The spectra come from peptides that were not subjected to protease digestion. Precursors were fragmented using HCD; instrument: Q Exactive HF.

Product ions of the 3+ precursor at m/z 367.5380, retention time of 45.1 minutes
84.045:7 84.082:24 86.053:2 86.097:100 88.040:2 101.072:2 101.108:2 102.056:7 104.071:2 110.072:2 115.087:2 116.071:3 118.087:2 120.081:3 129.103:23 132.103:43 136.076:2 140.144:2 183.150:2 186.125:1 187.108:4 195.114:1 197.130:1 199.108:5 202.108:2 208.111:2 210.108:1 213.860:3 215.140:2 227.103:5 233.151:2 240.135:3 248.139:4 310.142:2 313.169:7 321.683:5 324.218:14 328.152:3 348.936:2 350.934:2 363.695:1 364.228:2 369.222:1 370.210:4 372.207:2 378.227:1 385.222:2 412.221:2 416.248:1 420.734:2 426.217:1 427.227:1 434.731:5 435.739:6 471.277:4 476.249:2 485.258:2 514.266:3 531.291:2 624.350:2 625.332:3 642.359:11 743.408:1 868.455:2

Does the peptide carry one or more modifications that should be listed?
None to report.

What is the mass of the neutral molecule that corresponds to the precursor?
In daltons, 1099.592, from (m/z − 1.00728) × 3.

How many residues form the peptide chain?
9 amino acid residues.

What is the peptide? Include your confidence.
KERLDPETL
Confidence: 0.95
Runners-up: n/a

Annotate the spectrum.
84.045 (imm. E-H2O); 84.082 (imm. K-NH3); 86.097 (imm. L/I); 88.040 (imm. D); 101.108 (a1); 102.056 (imm. E); 132.103 (y1); 199.108 (internal-PE-CO); 215.140 (y2-H2O); 227.103 (internal-PE); 233.151 (y2); 240.135 (b2-H2O); 310.142 (internal-PET-H2O); 313.169 (b5-NH3^2+); 321.683 (b5^2+); 328.152 (internal-PET); 370.210 (b6^2+); 385.222 (internal-RLD); 426.217 (b7-NH3^2+); 434.731 (b7^2+); 476.249 (b8-H2O^2+); 485.258 (b8^2+); 514.266 (internal-ERLD); 624.350 (b5-H2O); 625.332 (b5-NH3); 642.359 (b5); 868.455 (b7)

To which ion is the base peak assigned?
Peak m/z 86.097 -> imm. L/I: the immonium ion of leucine or isoleucine.